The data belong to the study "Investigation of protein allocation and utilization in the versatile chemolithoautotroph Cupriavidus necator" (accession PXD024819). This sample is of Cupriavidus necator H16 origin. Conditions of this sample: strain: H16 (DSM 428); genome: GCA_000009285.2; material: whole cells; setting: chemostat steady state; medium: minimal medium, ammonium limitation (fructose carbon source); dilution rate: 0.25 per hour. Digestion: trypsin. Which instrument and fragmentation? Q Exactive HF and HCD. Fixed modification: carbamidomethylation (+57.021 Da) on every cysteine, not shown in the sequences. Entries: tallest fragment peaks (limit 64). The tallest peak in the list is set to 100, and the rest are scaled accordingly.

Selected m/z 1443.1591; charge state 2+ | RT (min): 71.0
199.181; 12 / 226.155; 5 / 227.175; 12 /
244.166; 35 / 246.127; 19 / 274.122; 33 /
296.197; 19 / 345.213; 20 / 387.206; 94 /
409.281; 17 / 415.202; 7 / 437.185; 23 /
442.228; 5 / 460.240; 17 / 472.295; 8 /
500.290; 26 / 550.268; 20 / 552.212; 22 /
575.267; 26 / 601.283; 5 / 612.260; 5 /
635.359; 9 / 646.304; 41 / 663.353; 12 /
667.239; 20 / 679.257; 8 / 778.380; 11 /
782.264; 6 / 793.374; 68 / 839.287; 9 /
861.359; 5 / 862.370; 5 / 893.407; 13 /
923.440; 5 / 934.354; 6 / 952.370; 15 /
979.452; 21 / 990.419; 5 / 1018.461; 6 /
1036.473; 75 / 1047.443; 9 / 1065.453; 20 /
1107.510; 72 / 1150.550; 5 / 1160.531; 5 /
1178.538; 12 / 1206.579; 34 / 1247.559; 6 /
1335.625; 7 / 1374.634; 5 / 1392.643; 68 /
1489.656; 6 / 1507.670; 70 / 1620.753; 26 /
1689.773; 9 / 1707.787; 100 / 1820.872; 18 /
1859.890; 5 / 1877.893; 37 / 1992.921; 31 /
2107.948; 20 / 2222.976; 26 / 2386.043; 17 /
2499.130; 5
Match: LICLYDDN[Deamidated]GISIDGEVAGWFADDTPK (99%)
Formula: C128H189N29O45S; Calculated monoisotopic mass: 2884.3113 Da; Intensity explained: 91%; Cleavages seen: 23 of 25; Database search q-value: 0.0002; Measured neutral mass: 2884.304 Da
Interpreted peaks: 199.181 [a2+] | 226.155 [y2-H2O+] | 227.175 [b2+] | 244.166 [y2+] | 246.127 [int. IC-CO] | 274.122 [int. IC] | 345.213 [y3+] | 387.206 [b3+] | 437.185 [int. CLY] | 442.228 [y4-H2O+] | 460.240 [y4+] | 472.295 [a4+] | 500.290 [b4+] | 550.268 [int. ICLY] | 552.212 [int. CLYD] | 575.267 [y5+] | 635.359 [a5+] | 646.304 [y6+] | 663.353 [b5+] | 778.380 [b6+] | 793.374 [y7+] | 893.407 [b7+] | 979.452 [y8+] | 990.419 [b8-H2O+] | 1018.461 [y9-H2O+] | 1036.473 [y9+] | 1047.443 [b9-H2O+] | 1065.453 [b9+] | 1107.510 [y10+] | 1150.550 [a10+] | 1160.531 [b10-H2O+] | 1178.538 [b10+] | 1206.579 [y11+] | 1247.559 [b11-H2O+] | 1335.625 [y12+] | 1374.634 [y13-H2O+] | 1392.643 [y13+] | 1489.656 [y14-H2O+] | 1507.670 [y14+] | 1620.753 [y15+] | 1689.773 [y16-H2O+] | 1707.787 [y16+] | 1820.872 [y17+] | 1859.890 [y18-H2O+] | 1877.893 [y18+] | 1992.921 [y19+] | 2107.948 [y20+] | 2222.976 [y21+] | 2386.043 [y22+] | 2499.130 [y23+]